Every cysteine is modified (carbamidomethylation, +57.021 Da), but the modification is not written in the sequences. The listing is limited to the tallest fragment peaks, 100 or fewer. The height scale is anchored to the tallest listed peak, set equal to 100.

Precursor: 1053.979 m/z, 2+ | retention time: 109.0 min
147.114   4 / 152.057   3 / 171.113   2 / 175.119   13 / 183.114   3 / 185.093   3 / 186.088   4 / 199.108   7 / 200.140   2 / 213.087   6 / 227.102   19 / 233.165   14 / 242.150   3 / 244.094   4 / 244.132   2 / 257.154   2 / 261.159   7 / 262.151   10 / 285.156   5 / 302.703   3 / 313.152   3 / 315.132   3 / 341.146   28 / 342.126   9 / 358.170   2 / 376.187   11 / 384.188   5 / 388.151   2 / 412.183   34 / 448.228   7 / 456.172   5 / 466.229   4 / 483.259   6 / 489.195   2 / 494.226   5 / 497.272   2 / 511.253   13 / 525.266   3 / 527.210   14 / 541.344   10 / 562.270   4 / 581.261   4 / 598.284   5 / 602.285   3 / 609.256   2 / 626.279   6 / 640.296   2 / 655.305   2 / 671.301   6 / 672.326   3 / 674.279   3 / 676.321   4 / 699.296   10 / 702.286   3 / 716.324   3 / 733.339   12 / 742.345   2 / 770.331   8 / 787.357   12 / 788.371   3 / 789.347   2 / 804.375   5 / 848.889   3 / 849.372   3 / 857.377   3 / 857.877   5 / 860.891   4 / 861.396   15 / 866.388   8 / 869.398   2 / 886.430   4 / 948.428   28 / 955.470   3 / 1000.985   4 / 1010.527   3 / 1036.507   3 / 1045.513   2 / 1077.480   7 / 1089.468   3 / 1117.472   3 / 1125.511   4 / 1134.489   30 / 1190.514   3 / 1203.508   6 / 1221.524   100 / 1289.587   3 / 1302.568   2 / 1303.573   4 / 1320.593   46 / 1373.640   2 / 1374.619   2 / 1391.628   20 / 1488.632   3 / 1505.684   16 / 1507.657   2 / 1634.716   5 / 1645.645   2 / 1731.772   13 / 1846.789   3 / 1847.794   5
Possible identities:
  LFDPENAVSGESGAGNNWSR: 99%
Mods: none; Formula: C89H131N27O33; Bond coverage: 18 of 19; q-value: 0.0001; Protein: Tubulin beta chain (tbb-6, G5EF01); Position in protein: 84-103; Organism: Caenorhabditis elegans
Fragment annotation:
171.113	internal AV
175.119	y1
185.093	internal DP-CO
186.088	internal NA
199.108	internal PE-CO
213.087	internal DP
227.102	internal PE
233.165	a2
244.094	internal EN
261.159	b2
262.151	y2
285.156	internal NAV
315.132	internal ENA
341.146	internal PEN
376.187	b3
412.183	internal PENA
448.228	y3
456.172	internal DPEN
489.195	internal FDPE
511.253	internal PENAV
562.270	y4
598.284	internal PENAVS
602.285	b5
676.321	y5
699.296	b6-NH3
716.324	b6
733.339	y6
770.331	b7-NH3
787.357	b7
804.375	y7
857.377	y17-H2O²⁺
857.877	y17-NH3²⁺
861.396	y8
866.388	y17²⁺
869.398	b8-NH3
886.430	b8
948.428	y9
1077.480	y10
1117.472	y11-NH3
1134.489	y11
1203.508	y12-H2O
1221.524	y12
1303.573	b13
1320.593	y13
1374.619	b14
1391.628	y14
1488.632	y15-NH3
1505.684	y15
1634.716	y16
1731.772	y17
1846.789	y18
1847.794	y18 13C

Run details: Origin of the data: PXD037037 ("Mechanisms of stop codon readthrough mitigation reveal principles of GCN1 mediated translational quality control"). The study's record names Caenorhabditis elegans and Homo sapiens. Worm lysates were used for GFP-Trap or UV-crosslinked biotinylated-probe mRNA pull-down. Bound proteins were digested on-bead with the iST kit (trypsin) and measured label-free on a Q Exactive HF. The digest was prepared with trypsin. Recorded with HCD fragmentation (instrument: Q Exactive HF).